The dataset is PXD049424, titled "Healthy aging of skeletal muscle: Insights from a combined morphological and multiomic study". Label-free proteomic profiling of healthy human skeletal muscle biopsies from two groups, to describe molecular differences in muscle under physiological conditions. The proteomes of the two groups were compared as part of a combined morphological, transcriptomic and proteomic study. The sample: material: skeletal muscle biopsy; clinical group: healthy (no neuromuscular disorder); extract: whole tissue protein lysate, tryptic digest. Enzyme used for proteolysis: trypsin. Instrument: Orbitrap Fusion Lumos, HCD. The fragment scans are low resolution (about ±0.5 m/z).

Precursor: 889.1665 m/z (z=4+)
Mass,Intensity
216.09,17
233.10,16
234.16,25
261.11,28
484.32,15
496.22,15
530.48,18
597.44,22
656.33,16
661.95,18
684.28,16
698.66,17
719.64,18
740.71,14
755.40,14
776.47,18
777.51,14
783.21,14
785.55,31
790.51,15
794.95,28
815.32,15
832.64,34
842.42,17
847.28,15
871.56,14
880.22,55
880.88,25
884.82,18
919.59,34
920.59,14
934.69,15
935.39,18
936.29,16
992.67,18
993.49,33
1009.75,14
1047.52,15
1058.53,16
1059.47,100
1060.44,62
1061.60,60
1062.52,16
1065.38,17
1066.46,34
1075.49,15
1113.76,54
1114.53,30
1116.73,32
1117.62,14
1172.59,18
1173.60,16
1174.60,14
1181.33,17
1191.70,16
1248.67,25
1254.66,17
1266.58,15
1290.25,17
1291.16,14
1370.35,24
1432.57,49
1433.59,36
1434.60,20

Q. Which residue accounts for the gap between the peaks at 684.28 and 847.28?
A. The residue mass of tyrosine (Y) is 163.06, which matches the gap of 163.00.

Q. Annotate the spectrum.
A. y2 +SK (234.16) | y4 +FD (496.22) | y7 +FAT (815.32) | y9 +PF (1059.47) | y9(2+) (530.48) | y10 +I (1172.59) | y12 +PY (1432.57) | y13(2+) +H (785.55) | y19(2+) (1116.73) | y20(2+) +E (1181.33) | y21(2+) +F (1254.66) | y22(2+) +A (1290.25) | y27(3+) (1075.49) | y28(3+) +D (1113.76) | b2 +SK (216.09) | b6 (684.28) | b7 +Y (847.28) | b11(2+) (661.95) | b12(2+) +D (719.64) | b14(2+) +AA (790.51) | b16(2+) +EE (919.59) | b20(2+) (1191.70) | b20(3+) (794.95) | b21(3+) +I (832.64) | b23(2+) +PF (1370.35) | y5 or b10(2+) (597.44) | a6 or b17-18(3+) (656.33) | prec-18(4+) (884.82) | y9 iso1 (1060.44) | y10 iso1 (1173.60) | y12 iso1 (1433.59)

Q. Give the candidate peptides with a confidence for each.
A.
1. SKDSEHYKAFEDAAEEFHPYIPFFATFDSK (almost certain, 99%)

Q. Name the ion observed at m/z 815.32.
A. m/z 815.32 is due to y7, that is, the last 7 residues (FATFDSK), charge 1+.